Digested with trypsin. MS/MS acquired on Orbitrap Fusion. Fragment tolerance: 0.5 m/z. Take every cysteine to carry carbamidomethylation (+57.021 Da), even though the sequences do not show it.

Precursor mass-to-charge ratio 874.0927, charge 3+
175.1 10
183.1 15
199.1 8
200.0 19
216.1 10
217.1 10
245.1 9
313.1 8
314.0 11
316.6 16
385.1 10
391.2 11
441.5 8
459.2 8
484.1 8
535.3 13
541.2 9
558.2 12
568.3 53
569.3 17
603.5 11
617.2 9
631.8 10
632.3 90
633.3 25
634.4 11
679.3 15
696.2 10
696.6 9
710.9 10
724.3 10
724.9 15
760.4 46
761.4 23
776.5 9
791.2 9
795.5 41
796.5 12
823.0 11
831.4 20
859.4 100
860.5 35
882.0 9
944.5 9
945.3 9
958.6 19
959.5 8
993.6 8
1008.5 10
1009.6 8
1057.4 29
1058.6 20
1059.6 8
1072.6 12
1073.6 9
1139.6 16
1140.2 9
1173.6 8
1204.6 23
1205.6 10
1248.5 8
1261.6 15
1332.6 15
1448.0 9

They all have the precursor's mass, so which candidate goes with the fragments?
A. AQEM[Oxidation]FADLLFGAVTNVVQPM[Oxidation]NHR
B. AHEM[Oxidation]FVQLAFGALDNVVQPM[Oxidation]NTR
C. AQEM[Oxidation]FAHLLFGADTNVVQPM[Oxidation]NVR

C - AQEM[Oxidation]FAHLLFGADTNVVQPM[Oxidation]NVR.

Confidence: almost certain, 99%
Peak labels:
| m/z | ion |
|---|---|
| 175.1 | y1 |
| 183.1 | b2-NH3 |
| 200.0 | b2 |
| 459.2 | b4-NH3 |
| 535.3 | y4 |
| 631.8 | b11++ |
| 632.3 | y5 |
| 633.3 | y5 13C |
| 724.3 | b13++ |
| 760.4 | y6 |
| 761.4 | y6 13C |
| 823.0 | b15-H2O++ |
| 831.4 | b7 |
| 859.4 | y7 |
| 860.5 | y7 13C |
| 944.5 | b8 |
| 958.6 | y8 |
| 959.5 | y8 13C |
| 1057.4 | b9 |
| 1058.6 | b9 13C |
| 1072.6 | y9 |
| 1073.6 | y9 13C |
| 1173.6 | y10 |
| 1204.6 | b10 |
| 1205.6 | b10 13C |
| 1261.6 | b11 |
| 1332.6 | b12 |